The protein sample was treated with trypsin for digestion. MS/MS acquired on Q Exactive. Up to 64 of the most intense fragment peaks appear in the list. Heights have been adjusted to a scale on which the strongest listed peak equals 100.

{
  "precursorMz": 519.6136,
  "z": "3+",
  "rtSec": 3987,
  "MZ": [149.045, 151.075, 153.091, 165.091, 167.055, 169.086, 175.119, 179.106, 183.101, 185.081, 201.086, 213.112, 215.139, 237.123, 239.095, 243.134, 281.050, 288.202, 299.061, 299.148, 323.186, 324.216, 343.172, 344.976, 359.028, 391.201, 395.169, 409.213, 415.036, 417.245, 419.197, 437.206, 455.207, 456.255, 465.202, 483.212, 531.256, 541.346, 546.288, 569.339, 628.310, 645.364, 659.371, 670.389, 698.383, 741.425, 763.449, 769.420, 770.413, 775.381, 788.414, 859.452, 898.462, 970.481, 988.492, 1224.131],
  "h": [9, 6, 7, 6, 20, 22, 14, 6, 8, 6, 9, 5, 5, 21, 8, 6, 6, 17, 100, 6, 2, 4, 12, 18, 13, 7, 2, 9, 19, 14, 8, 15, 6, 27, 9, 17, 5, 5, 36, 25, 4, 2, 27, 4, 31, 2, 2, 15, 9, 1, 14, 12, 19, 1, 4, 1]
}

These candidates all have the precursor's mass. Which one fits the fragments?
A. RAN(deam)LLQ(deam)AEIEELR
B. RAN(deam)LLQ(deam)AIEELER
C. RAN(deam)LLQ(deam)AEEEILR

A, peptide RAN(deam)LLQ(deam)AEIEELR.

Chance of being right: 98%
Peak identities: {"175.119": "y1+", "201.086": "int Q(deam)A", "215.139": "int LQ(deam)-CO", "243.134": "int LQ(deam)", "288.202": "y2+", "343.172": "b3+", "417.245": "y3+", "456.255": "b4+", "541.346": "a5+", "546.288": "y4+", "569.339": "b5+", "659.371": "y5+", "670.389": "a6+", "698.383": "b6+", "741.425": "a7+", "769.420": "b7+", "788.414": "y6+", "859.452": "y7+", "898.462": "b8+", "970.481": "y8-H2O+", "988.492": "y8+"}